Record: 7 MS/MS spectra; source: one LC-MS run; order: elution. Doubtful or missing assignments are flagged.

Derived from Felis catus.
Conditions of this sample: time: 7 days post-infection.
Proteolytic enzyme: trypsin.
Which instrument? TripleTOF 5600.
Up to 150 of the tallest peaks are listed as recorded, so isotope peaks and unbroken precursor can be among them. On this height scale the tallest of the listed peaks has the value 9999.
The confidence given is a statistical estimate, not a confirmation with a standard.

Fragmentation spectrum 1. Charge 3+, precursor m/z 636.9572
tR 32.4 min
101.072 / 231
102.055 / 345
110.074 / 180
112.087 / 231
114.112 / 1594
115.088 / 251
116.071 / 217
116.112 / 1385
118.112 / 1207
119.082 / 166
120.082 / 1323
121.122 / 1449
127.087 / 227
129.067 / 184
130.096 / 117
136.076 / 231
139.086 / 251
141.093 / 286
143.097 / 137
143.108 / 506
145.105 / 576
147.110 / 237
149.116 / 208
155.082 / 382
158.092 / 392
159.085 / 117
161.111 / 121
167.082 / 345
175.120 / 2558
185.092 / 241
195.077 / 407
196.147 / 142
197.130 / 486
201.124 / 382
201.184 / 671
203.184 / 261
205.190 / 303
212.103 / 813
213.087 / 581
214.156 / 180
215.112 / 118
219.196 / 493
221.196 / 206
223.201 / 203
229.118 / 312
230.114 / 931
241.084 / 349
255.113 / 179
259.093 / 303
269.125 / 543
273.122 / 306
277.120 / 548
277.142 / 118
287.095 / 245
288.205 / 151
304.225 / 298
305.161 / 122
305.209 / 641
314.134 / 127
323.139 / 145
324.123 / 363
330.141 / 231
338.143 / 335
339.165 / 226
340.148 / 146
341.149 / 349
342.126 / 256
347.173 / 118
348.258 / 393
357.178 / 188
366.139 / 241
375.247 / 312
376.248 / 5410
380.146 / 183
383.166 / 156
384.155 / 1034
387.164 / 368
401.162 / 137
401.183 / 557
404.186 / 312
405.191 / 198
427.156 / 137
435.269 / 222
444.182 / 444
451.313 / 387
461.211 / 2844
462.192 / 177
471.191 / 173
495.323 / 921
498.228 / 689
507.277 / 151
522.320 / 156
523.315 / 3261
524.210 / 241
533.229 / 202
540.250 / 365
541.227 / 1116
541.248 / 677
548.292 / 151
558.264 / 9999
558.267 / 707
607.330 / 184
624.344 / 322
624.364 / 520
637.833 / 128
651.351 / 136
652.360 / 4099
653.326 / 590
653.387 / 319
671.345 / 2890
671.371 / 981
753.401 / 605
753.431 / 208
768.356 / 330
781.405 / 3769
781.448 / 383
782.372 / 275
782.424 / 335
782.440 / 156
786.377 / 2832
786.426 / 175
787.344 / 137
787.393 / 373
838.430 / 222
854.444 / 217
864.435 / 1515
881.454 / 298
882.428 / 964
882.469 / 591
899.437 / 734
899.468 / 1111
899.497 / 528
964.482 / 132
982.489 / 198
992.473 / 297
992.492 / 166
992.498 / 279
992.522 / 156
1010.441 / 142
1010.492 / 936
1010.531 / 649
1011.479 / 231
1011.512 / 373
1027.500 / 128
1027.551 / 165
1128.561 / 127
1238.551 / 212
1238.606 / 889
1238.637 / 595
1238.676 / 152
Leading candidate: none found

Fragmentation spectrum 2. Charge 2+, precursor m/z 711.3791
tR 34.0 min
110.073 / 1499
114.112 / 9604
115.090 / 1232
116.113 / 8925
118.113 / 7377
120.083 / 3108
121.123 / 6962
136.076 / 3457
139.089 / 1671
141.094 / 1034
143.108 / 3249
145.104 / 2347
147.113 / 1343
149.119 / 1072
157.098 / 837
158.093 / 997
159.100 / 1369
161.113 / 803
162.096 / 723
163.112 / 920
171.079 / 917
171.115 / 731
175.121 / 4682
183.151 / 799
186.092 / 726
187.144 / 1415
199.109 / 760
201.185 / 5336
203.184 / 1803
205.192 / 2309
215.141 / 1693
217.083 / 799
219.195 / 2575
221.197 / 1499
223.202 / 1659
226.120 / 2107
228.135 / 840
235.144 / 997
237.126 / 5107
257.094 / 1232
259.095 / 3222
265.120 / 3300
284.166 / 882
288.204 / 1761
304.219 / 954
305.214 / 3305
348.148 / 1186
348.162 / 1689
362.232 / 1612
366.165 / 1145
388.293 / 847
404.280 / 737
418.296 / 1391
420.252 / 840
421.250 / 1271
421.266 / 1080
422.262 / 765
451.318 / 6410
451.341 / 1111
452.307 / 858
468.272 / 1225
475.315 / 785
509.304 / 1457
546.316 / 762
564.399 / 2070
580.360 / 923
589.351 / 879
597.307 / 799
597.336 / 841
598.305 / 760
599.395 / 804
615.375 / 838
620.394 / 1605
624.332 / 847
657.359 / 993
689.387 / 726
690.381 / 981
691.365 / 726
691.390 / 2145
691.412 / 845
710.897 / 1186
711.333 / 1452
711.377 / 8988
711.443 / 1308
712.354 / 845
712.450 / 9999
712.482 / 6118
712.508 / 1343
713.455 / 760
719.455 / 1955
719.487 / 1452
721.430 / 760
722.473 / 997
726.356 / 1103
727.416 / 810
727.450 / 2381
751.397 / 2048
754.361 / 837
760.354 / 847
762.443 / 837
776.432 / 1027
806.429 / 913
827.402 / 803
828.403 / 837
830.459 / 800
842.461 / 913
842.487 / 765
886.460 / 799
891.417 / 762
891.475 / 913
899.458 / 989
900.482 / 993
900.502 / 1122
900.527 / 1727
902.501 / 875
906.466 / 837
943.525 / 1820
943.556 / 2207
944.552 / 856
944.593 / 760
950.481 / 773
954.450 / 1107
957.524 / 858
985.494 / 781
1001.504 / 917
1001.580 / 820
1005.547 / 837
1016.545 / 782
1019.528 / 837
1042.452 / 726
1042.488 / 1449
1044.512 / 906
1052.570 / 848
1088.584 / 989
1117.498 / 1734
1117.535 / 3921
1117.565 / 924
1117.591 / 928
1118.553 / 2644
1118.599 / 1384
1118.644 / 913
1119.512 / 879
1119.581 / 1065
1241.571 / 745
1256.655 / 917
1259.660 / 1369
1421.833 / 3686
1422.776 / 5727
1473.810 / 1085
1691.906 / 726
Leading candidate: unassigned

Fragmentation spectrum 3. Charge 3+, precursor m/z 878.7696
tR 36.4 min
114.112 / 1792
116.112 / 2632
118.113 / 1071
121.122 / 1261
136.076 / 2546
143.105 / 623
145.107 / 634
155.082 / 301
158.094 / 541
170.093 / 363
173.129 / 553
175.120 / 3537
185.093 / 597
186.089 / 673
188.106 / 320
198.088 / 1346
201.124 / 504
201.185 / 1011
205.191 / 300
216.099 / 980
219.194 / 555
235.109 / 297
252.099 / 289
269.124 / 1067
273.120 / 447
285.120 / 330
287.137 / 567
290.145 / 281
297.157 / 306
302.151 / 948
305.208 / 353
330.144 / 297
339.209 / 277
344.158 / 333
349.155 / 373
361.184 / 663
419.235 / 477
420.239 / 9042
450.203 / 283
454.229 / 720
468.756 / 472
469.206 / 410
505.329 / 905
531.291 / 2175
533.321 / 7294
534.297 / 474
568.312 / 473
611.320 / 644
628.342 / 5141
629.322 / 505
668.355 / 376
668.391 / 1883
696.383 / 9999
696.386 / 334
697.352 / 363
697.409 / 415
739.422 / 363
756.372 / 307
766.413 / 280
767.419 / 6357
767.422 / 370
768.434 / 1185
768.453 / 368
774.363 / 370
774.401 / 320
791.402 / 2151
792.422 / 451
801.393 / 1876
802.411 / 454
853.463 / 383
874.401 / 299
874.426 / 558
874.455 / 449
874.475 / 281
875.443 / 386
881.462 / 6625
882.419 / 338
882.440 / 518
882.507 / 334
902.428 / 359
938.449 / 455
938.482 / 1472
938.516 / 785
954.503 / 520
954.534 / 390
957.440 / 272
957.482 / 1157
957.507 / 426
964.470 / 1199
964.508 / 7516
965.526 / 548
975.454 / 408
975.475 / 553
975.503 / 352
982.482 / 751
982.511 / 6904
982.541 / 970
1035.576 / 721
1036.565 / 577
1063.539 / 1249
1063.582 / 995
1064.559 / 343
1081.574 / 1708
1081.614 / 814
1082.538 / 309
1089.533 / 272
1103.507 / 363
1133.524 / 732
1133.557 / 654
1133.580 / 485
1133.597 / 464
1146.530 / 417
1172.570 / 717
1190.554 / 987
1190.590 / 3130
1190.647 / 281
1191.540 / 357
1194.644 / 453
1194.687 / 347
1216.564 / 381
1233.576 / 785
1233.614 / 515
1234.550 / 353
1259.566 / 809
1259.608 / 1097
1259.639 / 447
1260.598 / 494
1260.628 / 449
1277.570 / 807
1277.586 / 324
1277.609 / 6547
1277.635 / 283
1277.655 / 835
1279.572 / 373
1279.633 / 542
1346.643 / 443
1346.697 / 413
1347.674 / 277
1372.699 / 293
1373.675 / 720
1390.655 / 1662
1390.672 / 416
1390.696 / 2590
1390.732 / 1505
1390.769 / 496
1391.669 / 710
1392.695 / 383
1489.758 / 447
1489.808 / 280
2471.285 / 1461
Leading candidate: not identified

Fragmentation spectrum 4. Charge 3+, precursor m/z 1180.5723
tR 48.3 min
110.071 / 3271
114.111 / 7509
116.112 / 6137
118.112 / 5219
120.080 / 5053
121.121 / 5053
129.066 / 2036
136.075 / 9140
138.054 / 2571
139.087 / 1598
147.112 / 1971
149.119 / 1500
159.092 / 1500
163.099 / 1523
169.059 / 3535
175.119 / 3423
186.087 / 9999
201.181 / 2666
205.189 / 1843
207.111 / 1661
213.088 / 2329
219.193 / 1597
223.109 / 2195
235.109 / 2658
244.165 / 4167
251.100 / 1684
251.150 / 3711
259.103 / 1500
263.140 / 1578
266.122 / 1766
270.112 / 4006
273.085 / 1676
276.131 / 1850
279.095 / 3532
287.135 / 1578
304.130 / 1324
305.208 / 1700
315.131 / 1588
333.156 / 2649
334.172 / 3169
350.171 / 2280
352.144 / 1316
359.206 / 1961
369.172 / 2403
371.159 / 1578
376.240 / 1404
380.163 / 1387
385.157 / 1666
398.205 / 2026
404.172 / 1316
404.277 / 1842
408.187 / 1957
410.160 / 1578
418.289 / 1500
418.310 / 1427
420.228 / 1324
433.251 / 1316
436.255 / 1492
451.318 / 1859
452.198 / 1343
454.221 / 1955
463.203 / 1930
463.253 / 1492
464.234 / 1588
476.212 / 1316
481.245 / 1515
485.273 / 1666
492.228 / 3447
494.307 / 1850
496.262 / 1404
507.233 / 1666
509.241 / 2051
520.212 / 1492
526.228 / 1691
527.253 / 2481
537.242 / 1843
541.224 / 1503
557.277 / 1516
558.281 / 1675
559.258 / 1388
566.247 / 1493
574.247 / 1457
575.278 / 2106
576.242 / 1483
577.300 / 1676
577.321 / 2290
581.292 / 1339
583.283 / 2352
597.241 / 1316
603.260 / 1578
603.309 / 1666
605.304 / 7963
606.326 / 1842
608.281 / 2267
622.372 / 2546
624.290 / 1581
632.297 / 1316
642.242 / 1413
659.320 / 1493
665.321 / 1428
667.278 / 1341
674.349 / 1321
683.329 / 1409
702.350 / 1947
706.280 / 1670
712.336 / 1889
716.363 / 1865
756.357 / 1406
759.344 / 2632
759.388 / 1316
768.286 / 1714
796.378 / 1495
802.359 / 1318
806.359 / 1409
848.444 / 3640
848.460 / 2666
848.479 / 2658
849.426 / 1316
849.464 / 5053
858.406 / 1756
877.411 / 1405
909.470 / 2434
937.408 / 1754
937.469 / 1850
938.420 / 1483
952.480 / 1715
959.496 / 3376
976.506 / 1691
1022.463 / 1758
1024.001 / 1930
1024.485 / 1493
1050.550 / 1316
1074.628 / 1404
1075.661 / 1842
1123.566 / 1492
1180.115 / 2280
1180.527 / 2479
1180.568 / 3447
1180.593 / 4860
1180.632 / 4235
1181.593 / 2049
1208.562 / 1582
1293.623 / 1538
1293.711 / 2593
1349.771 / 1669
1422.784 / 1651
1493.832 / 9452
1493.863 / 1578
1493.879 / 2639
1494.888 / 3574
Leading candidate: no reliable match

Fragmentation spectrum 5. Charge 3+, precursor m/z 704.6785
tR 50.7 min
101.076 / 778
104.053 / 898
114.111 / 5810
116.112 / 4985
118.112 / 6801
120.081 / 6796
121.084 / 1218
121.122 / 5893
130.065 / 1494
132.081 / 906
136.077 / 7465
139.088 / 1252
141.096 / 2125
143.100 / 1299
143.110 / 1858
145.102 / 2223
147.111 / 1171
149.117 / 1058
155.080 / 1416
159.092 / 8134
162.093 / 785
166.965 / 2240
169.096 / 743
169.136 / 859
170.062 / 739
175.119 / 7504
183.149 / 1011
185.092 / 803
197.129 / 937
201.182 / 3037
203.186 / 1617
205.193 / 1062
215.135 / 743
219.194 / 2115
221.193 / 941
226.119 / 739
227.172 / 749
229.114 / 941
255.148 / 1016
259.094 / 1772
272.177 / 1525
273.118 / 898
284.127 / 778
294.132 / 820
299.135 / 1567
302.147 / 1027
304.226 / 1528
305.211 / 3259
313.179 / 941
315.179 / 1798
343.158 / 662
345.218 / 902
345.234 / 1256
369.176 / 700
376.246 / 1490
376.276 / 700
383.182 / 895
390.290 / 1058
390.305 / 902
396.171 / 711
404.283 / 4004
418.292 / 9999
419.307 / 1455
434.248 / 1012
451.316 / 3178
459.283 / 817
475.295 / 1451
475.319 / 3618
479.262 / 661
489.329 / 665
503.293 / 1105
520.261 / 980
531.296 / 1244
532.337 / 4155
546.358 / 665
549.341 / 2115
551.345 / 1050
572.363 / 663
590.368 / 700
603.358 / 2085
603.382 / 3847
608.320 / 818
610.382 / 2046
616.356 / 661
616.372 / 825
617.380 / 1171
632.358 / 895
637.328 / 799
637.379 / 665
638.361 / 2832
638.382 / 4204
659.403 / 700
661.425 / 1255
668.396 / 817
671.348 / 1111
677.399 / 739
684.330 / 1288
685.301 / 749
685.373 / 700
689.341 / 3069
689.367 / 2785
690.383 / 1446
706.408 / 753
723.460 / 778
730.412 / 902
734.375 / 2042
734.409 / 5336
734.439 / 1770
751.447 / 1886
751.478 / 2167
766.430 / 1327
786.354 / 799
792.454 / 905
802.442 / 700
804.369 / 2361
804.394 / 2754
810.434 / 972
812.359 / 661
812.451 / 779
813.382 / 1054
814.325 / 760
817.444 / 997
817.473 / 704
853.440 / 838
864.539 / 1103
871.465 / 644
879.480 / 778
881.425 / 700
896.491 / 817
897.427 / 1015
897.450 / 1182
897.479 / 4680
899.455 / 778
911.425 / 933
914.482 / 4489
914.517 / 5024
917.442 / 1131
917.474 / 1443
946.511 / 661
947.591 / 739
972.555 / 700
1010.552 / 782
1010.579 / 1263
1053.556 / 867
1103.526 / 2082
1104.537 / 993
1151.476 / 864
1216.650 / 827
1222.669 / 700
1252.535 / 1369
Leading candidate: none found

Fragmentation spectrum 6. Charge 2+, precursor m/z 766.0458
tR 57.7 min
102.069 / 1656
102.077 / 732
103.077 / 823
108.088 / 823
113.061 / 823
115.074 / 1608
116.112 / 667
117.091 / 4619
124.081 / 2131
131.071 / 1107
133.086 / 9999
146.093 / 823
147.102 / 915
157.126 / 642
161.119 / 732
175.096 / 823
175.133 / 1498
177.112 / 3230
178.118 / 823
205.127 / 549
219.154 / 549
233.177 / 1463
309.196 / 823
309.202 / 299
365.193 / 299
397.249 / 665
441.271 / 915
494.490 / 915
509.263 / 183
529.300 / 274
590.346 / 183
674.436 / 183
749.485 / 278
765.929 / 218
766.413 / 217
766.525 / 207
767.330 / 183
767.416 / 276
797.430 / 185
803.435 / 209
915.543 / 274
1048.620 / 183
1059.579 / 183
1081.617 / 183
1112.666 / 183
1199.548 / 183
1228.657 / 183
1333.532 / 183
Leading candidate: not identified

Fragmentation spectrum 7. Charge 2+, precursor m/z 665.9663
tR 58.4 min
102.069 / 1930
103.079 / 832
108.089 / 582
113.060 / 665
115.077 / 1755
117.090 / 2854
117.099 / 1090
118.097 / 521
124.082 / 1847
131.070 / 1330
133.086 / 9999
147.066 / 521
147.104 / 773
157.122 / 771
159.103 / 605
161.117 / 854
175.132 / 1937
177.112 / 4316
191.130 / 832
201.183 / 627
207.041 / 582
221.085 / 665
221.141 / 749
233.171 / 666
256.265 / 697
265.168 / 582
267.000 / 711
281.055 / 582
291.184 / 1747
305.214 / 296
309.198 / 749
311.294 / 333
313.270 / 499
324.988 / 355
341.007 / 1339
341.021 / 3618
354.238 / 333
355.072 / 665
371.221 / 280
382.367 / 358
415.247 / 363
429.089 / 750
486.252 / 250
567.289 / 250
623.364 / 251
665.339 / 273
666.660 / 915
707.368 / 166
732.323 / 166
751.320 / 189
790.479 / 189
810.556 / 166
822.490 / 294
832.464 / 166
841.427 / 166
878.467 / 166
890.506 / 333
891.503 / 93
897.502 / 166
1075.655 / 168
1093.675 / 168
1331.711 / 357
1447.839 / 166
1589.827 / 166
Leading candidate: no reliable match